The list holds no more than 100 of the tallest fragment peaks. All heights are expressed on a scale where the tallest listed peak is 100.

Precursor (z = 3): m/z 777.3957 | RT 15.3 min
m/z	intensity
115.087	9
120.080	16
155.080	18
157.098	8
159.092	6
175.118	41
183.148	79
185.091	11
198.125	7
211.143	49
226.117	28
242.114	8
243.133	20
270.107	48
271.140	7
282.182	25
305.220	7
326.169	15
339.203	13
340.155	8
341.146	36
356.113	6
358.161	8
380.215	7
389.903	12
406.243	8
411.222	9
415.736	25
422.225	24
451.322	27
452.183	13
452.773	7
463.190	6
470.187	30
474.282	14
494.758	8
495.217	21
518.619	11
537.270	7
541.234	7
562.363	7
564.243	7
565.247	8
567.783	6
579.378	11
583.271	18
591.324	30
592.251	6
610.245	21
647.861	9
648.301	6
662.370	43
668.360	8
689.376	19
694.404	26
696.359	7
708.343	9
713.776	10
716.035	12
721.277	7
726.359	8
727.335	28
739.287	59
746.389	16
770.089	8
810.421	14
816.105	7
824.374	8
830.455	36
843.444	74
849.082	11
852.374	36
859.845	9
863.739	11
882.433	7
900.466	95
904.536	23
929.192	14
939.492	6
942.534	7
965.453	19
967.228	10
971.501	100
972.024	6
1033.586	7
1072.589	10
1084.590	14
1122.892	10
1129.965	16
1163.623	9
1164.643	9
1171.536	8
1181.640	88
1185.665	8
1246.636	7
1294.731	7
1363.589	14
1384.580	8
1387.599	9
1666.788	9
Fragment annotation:
y9+	971.501
y8+	900.466
y11+	1181.640
y7+	843.444
int PGD	270.107
y1+	175.118
int DPQ	341.146
y11++	591.324
int PQDE	470.187
int APG	226.117
int PLA	282.182
y7++	422.225
int PGDPQ	495.217
int PGDPQD	610.245
y5+	689.376
int PQDEL	583.271
y6+	746.389
y10+	1084.590
y3+	474.282
int PLAG	339.203
y20+++	716.035
b2+	185.091
y12++	647.861
y11-H2O+	1163.623
a2+	157.098
int PGS	242.114
int DEL	358.161
int PQDELL	696.359
y12+	1294.731
immonium W	159.092
Suggested sequence: (ac)-AAPGDPQDELLPLAGPGSQWLR
Reliability: firm
Lower-ranked matches: none in contention
Elemental formula: C104H160N28O33 | Precursor mass error: -2.1 ppm | Source protein: Reticulon-1 (RTN1, Q16799) | Residues whose order the peaks leave open: A1-A2, P3-L10, S18-Q19, W20-L21
Probable co-eluting peptide: (tmtpro)-EVEPALELLEPIDQK(tmtpro)/3 at m/z 777.78, with y1+ 451.322, y2+ 579.378, b3+ 662.370, y3+ 694.404, b5+ 830.455, y5+ 904.536, y6+ 1033.586, b8+ 1185.665

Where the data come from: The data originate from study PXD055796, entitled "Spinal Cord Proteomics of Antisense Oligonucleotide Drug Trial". This sample is of Homo sapiens origin. The sample: run type: fraction series; material: spinal cord tissue; extract: high-pH reversed-phase peptide fraction; fraction: 60. Digestion protease: trypsin. Run on Orbitrap Astral, fragmented with HCD.